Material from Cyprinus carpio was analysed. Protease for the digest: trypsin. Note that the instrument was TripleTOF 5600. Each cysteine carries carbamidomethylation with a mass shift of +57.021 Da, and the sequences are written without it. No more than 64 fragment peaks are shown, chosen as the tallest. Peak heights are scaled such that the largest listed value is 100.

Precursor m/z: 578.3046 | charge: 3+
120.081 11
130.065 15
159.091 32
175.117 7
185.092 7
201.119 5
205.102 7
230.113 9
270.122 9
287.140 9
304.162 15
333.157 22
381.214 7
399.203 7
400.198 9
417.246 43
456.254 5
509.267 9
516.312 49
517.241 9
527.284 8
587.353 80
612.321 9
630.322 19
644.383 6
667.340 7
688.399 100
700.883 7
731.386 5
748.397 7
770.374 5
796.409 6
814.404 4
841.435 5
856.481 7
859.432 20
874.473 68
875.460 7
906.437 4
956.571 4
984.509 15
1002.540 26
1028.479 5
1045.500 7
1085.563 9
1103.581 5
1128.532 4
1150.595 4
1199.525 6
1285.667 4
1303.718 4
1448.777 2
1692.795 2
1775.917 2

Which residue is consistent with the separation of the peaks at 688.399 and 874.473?
The residue matching the gap of 186.074 is tryptophan (W), residue mass 186.079.

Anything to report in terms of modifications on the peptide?
None to report.

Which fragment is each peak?
y1 175.117, y2 304.162, y3 417.246, y4 516.312, y5 587.353, y6 688.399, y7 874.473, y8 1002.540, y9 1103.581, y11 1303.718, y12^2+ 700.883, b3 333.157, b5 517.241, b6 630.322, b7 731.386, b8 859.432, b9 1045.500, y2-NH3 287.140, y7-H2O 856.481, y8-H2O 984.509, y9-H2O 1085.563, y11-H2O 1285.667, b6-H2O 612.321, b8-H2O 841.435, b9-NH3 1028.479, b10-H2O 1128.532, PS internal 185.092, TQ internal 230.113, PSLTQ internal 527.284, imm. F 120.081, imm. W 159.091

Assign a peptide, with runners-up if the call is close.
FGQPSLTQWTAVLER - confident

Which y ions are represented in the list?
y1, y2, y3, y4, y5, y6, y7, y8, y9, y11 and y12.

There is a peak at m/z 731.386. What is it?
The ion observed at m/z 731.386 is b7. It represents the first 7 residues (FGQPSLT), charge 1+.

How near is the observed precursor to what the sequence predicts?
Theoretical m/z 578.3054; mass error -1.4 ppm.

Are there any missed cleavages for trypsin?
No missed cleavages.